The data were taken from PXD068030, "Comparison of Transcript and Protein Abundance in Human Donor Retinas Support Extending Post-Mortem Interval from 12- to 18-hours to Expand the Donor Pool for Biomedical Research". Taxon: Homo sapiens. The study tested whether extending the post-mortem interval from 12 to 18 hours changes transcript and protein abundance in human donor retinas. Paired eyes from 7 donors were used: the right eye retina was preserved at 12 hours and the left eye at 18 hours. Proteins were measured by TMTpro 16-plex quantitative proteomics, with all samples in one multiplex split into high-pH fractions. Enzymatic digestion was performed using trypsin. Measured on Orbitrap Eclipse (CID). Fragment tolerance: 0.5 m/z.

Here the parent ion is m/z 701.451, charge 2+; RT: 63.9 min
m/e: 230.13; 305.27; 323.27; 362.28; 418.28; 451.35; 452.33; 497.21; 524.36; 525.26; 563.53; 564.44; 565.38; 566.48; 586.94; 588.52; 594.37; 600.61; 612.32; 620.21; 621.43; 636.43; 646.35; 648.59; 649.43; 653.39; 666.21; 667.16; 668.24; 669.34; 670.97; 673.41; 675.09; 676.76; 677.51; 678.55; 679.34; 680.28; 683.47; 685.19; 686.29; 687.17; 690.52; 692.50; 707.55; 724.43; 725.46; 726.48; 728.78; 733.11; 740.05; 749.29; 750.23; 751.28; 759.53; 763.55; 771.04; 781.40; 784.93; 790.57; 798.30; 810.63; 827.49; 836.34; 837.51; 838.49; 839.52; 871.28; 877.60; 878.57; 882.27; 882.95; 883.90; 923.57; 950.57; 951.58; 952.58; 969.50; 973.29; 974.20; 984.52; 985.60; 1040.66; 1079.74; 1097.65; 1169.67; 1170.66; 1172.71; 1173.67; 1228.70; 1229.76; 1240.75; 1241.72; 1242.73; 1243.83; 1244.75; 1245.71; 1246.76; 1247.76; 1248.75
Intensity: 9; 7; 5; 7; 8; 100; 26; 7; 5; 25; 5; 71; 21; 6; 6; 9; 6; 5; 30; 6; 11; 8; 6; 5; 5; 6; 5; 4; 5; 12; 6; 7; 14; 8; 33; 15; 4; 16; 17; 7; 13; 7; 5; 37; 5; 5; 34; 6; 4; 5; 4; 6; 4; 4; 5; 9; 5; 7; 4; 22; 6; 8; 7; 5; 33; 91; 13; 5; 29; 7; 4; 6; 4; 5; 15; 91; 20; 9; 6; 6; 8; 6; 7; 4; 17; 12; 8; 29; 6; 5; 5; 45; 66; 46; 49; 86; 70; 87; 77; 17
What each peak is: y1 (451.35), y2 (564.44), y3 (677.51), y4 (790.57), y5 (877.60), y6 (1040.66), b1 (362.28), b2 (525.26), b3 (612.32), b4 (725.46), b5 (838.49), b6 (951.58), b3-H2O (594.37), a2 (497.21), a6 (923.57), precursor-H2O++ (692.50), y1 isotope (452.33), y2 isotope (565.38), y3 isotope (678.55), b4 isotope (726.48), b5 isotope (839.52), y5 isotope (878.57), b6 isotope (952.58)
Top candidate: [+304.2071]-GYSLIIK[+304.2071]
How sure: 0.99
Monoisotopic mass: 1400.8888 Da
Cleavages seen: 6 of 6
Species: Homo sapiens
Residues whose order the peaks leave open: none